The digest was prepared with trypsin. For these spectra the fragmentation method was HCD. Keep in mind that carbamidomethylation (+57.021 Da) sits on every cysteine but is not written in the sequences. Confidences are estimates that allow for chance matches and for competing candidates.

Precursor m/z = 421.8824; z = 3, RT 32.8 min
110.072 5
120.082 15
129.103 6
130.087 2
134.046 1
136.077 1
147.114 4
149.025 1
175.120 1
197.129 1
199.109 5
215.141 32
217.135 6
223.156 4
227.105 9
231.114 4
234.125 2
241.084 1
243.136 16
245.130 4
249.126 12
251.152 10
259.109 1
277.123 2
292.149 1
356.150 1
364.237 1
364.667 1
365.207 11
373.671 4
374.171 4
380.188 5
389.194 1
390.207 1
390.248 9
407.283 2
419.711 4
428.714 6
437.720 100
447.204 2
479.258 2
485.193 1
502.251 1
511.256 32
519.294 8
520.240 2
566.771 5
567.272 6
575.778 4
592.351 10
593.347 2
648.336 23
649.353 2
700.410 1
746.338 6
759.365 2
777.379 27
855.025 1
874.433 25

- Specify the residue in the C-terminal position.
  It is lysine (K).

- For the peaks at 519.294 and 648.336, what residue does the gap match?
  Delta = 129.042; match: glutamate (E) (residue mass 129.043).

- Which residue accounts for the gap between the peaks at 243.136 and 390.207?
  They sit 147.071 apart, and that matches phenylalanine (F) (residue mass 147.068).

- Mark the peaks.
    147.114 y1 +K
  390.248 y3 +SR
  519.294 y4 +E
  648.336 y5 +E
  777.379 y6 +E
  389.194 y6++
  874.433 y7 +P
  437.720 y7++
  292.149 y7+++
  511.256 y8++ +F
  575.778 y9++ +E
  243.136 b2 +LE
  390.207 b3 +F
  129.103 y1-H2O
  130.087 y1-NH3
  759.365 y6-H2O
  380.188 y6-H2O++
  428.714 y7-H2O++
  502.251 y8-H2O++
  566.771 y9-H2O++
  215.141 a2
  199.109 internal PE-CO
  217.135 internal FP-CO
  227.105 internal PE
  245.130 internal FP
  249.126 internal EF-CO
  259.109 internal EF-H2O
  277.123 internal EF
  356.150 internal PEE
  485.193 internal PEEE
  120.082 imm. F
  567.272 y9-H2O++ iso1

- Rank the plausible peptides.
  LEFPEEESRK - very strong, 99%